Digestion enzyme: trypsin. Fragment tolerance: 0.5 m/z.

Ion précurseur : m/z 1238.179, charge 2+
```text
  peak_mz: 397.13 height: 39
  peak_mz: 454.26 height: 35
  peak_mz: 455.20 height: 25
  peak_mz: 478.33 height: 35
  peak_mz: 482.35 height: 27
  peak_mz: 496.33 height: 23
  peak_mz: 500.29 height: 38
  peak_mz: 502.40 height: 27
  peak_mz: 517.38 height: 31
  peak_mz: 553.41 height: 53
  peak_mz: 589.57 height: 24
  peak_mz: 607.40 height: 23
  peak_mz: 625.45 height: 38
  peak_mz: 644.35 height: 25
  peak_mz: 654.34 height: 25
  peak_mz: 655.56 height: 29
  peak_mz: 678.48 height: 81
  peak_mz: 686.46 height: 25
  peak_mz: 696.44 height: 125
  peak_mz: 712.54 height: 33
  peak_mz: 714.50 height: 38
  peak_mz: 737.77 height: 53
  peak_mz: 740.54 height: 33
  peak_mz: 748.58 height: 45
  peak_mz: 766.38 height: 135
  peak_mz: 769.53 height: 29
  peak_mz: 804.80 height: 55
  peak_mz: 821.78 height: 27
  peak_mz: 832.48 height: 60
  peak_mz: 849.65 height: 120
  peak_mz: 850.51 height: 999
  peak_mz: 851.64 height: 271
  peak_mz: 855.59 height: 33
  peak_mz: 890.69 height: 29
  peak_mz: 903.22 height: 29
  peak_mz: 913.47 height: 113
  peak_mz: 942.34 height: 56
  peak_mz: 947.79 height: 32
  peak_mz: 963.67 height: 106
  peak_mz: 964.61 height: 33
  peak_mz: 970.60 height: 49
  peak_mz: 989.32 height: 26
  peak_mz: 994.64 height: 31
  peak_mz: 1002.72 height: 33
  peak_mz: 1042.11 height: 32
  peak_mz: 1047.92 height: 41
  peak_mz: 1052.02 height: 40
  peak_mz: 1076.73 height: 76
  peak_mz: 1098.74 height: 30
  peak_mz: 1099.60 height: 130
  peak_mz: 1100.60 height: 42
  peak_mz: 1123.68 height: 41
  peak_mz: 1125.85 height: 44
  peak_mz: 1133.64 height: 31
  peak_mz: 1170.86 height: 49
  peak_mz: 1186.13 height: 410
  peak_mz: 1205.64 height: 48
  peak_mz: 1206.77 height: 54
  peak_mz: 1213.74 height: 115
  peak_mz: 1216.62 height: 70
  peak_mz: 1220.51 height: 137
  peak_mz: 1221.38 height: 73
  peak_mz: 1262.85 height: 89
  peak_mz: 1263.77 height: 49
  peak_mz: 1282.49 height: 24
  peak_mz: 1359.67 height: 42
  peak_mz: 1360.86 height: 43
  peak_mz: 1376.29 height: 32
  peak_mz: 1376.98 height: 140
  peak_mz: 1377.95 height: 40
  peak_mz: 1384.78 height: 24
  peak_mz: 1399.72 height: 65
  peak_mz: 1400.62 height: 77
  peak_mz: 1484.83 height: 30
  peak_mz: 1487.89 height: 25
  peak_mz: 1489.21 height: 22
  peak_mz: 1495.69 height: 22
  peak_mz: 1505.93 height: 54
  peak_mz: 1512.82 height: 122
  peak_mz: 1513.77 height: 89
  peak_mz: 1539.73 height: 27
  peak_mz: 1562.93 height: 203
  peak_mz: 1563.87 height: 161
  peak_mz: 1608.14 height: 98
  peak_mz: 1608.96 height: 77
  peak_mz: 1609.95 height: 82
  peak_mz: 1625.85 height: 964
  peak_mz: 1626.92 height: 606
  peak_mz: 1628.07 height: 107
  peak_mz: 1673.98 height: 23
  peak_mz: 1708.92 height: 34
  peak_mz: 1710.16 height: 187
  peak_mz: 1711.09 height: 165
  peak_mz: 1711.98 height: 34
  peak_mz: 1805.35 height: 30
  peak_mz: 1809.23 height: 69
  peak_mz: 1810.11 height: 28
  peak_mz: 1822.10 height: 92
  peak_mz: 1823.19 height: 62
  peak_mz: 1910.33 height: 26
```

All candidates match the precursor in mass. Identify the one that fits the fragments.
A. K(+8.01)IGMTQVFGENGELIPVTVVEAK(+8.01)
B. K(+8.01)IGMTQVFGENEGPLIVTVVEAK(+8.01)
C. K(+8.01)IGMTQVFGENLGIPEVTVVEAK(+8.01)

A. For the b and y ions, the match counts are 25 for A, 23 for B and 19 for C.

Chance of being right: 0.99
Explained peaks:
454.26 → y4
553.41 → y5
654.34 → y6
850.51 → y8
963.67 → y9
1076.73 → y10
1262.85 → y12
1376.98 → y13
1505.93 → y14
1562.93 → y15
1710.16 → y16
855.59 → y16²⁺
766.38 → b7
913.47 → b8
970.60 → b9
1099.60 → b10
1213.74 → b11
1399.72 → b13
1512.82 → b14
1625.85 → b15
1822.10 → b17
832.48 → y8-H2O
1487.89 → y14-H2O
748.58 → b7-H2O
1484.83 → a14
851.64 → y8 isotope
964.61 → y9 isotope
1100.60 → b10 isotope
1263.77 → y12 isotope
1377.95 → y13 isotope
1513.77 → b14 isotope
1563.87 → y15 isotope
1626.92 → b15 isotope
1711.09 → y16 isotope
1823.19 → b17 isotope